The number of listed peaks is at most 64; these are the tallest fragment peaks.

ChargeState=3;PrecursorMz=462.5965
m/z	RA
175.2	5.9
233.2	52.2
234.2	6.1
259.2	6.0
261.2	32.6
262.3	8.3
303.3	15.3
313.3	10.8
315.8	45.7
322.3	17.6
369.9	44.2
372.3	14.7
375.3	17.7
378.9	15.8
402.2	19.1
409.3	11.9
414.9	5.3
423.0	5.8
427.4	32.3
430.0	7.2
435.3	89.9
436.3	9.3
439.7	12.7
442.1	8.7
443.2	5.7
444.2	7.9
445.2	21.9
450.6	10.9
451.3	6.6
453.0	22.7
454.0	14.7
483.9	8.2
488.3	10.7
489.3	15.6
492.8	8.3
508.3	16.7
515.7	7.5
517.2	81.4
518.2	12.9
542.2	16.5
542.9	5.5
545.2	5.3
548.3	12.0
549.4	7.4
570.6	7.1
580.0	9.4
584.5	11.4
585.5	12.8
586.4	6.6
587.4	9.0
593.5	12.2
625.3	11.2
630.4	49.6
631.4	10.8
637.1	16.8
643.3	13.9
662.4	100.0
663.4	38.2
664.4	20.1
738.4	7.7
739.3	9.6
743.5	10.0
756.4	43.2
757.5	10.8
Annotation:
175.2: y1
259.2: y4^2
303.3: y2
313.3: b6-H2O^2
315.8: y5^2
322.3: b6^2
369.9: b7-H2O^2
372.3: y6^2
378.9: b7^2
402.2: y3
423.0: y7^2
435.3: b8^2
483.9: b9-H2O^2
492.8: b9^2
517.2: y4
518.2: y4 iso1
542.2: b5 or b10^2
580.0: y10^2
625.3: b6-H2O
630.4: y5
631.4: y5 iso1
637.1: y11^2
643.3: b6
738.4: b7-H2O
743.5: y6
756.4: b7
757.5: b7 iso1
Best hit: LNVNTTLIDVQR
Probability: 99%
Formula: C59H104N18O20; Intensity explained: 50%; Backbone bonds with an ion: 9 of 11; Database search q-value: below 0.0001; Observed mass: 1384.768 Da; Stretches of unproven order: V3-T5

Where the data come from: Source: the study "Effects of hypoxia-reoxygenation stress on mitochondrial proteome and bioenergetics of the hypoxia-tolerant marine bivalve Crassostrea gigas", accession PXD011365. Taxon: Magallana gigas. The sample was digested using trypsin. The fragment scans are low resolution (about ±0.5 m/z).